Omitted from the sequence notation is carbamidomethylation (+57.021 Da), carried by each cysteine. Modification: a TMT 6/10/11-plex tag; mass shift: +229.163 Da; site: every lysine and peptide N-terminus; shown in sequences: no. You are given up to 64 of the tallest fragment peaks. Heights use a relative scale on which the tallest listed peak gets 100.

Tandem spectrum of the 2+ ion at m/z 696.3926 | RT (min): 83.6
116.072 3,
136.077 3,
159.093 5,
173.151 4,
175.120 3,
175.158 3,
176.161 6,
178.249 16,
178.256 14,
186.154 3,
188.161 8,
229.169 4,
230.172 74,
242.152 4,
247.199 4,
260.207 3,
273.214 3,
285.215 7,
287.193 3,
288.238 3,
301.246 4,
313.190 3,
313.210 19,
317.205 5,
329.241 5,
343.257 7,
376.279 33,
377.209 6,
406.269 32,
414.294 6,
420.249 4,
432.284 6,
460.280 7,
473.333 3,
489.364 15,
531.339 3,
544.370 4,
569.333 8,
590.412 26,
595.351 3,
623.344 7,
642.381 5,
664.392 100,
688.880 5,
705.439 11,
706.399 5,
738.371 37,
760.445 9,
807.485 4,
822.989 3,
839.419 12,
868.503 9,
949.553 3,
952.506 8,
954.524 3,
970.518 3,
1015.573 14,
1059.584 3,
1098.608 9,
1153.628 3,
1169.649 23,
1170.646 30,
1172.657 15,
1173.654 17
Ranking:
1) M[Oxidation]FYDTLK, secure
Modifications: oxidation on M1
Elemental formula: C59[13C]8H104N10[15N]2O17S
Calculated monoisotopic mass: 1390.7572 Da
Matched intensity: 51%
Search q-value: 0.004
Organism: Desulfitobacterium hafniense
Neutral mass: 1390.771 Da
Peak labels:
116.072 3 <none>,
136.077 3 <immonium Y>,
159.093 5 <none>,
173.151 4 <none>,
175.120 3 <none>,
175.158 3 <none>,
176.161 6 <none>,
178.249 16 <none>,
178.256 14 <none>,
186.154 3 <none>,
188.161 8 <none>,
229.169 4 <none>,
230.172 74 <tag ion>,
242.152 4 <none>,
247.199 4 <none>,
260.207 3 <none>,
273.214 3 <none>,
285.215 7 <none>,
287.193 3 <none>,
288.238 3 <none>,
301.246 4 <none>,
313.190 3 <none>,
313.210 19 <none>,
317.205 5 <none>,
329.241 5 <none>,
343.257 7 <none>,
376.279 33 <y1>,
377.209 6 <b1>,
406.269 32 <none>,
414.294 6 <none>,
420.249 4 <none>,
432.284 6 <none>,
460.280 7 <b2-CH4SO>,
473.333 3 <none>,
489.364 15 <y2>,
531.339 3 <none>,
544.370 4 <none>,
569.333 8 <none>,
590.412 26 <y3>,
595.351 3 <none>,
623.344 7 <b3-CH4SO>,
642.381 5 <none>,
664.392 100 <p-CH4SO^2+>,
688.880 5 <none>,
705.439 11 <y4>,
706.399 5 <none>,
738.371 37 <b4-CH4SO>,
760.445 9 <none>,
807.485 4 <none>,
822.989 3 <none>,
839.419 12 <b5-CH4SO>,
868.503 9 <y5>,
949.553 3 <none>,
952.506 8 <b6-CH4SO>,
954.524 3 <none>,
970.518 3 <none>,
1015.573 14 <y6>,
1059.584 3 <none>,
1098.608 9 <none>,
1153.628 3 <none>,
1169.649 23 <none>,
1170.646 30 <none>,
1172.657 15 <none>,
1173.654 17 <none>

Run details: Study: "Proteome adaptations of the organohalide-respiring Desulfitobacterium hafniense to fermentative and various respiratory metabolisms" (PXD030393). In terms of species, the sample is from Desulfitobacterium hafniense DCB-2. Peptides were produced with trypsin as the protease. MS2 spectra: HCD, acquired on Orbitrap Fusion Lumos.